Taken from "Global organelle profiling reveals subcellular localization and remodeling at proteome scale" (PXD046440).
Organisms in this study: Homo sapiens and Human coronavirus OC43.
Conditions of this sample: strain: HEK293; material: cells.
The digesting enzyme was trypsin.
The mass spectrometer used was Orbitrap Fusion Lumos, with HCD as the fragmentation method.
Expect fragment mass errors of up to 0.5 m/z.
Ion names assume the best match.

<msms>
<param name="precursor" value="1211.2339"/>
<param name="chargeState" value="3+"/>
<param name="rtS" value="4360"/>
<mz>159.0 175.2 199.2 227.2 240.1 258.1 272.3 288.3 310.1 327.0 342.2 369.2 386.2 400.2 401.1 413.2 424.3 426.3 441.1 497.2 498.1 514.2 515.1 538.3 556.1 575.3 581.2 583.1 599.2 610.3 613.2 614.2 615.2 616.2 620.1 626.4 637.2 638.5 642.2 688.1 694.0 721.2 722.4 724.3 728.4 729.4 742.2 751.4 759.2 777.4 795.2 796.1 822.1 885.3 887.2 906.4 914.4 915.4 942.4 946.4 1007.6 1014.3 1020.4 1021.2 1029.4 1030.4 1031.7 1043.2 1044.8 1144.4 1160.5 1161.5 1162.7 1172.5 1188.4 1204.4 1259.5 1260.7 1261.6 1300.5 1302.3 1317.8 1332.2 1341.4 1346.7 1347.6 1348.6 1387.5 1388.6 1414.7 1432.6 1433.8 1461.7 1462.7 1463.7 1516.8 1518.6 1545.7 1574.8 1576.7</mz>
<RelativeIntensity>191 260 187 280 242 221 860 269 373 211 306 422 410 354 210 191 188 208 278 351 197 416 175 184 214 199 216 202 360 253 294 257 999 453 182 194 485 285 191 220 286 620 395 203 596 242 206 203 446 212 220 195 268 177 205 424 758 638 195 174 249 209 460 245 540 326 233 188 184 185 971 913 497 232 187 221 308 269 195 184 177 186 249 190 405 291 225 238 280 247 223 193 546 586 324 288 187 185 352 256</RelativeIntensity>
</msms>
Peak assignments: y1+ at 175.2; y2+ at 272.3; y3+ at 400.2; y4-NH3+ at 497.2; y4+ at 514.2; y4+ iso1 at 515.1; b6-H2O+ at 581.2; b6+ at 599.2; y5+ at 615.2; y5+ iso1 at 616.2; y6+ at 728.4; y6+ iso1 at 729.4; b8-H2O+ at 777.4; y7+ at 914.4; b9+ at 942.4; b18-H2O++ at 1020.4; y8+ at 1029.4; y8+ iso1 at 1030.4; y17++ at 1044.8; y9+ at 1160.5; b11+ at 1172.5; y10+ at 1259.5; y10+ iso1 at 1260.7; b12+ at 1300.5; b23++ at 1302.3; y11+ at 1346.7; y11+ iso1 at 1347.6; y12+ at 1461.7; y12+ iso1 at 1462.7; y13+ at 1574.8
Candidate: GTPPDMPVFTEQMIQQEQLDSVMDWLTNQPR
Probability: 0.99
Runners-up: none found
Mods: none | Calculated monoisotopic mass: 3630.6793 Da | Precursor mass error: +0.2 ppm | Bond coverage: 18 of 30 | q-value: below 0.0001 | Protein match: Isoform 2 of BOS complex subunit NCLN (NCLN, Q969V3-2) | Protein positions: 433-463